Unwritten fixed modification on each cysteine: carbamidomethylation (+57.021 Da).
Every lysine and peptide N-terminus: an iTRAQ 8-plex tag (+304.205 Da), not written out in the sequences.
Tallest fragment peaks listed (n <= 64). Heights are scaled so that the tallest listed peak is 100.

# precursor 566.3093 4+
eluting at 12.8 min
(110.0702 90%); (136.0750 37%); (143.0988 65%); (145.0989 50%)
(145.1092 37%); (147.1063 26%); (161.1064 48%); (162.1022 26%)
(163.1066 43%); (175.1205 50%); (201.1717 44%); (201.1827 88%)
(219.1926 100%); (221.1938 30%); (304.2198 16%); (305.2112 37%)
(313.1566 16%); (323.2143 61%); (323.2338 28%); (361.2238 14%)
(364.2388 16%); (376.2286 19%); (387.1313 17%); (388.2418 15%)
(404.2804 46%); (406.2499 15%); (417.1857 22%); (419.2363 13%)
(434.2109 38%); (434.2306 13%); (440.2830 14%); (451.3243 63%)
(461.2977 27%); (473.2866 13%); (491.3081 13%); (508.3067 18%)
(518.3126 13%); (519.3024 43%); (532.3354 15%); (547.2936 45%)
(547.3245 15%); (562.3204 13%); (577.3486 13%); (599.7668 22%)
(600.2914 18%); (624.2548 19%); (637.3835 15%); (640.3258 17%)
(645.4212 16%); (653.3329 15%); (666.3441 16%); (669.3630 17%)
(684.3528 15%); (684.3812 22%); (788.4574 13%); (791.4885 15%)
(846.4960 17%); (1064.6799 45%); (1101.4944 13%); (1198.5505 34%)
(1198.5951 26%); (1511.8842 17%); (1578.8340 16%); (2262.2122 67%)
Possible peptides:
1. VN(+0.98)LKPCEQHIMQR: confident, 98%
Modified residues: deamidation on N2; Theoretical neutral mass: 2261.2234 Da; Precursor error: -6.8 ppm; Explained intensity: 33%; Precursor neutral mass: 2261.208 Da; Residues whose order the peaks leave open: L3-K4, C6-Q8, M11-Q12
Peaks accounted for: {"imm H": 110.0702, "precursor": 2262.2122, "y1": 175.1205, "b1": 404.2804, "y4": 547.2936, "b4": 1064.6799, "b2": 519.3024, "y3": 434.2109, "cleaved tag": 305.2112, "y9": 1198.5505, "y9++": 599.7668, "y3-NH3": 417.1857, "int(PCE)": 387.1313, "b8": 1578.8340, "y5": 684.3528, "y8": 1101.4944, "a2": 491.3081}

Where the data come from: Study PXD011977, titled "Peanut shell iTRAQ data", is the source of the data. The biological source of the sample is Arachis hypogaea. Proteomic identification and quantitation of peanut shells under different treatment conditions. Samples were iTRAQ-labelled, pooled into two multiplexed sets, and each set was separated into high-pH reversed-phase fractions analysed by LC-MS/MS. The sample: run type: fraction series; material: shell; extract: high-pH reversed-phase peptide fraction; itraq channels: mixed treatment conditions. Digestion: trypsin. Source instrument: TripleTOF 5600.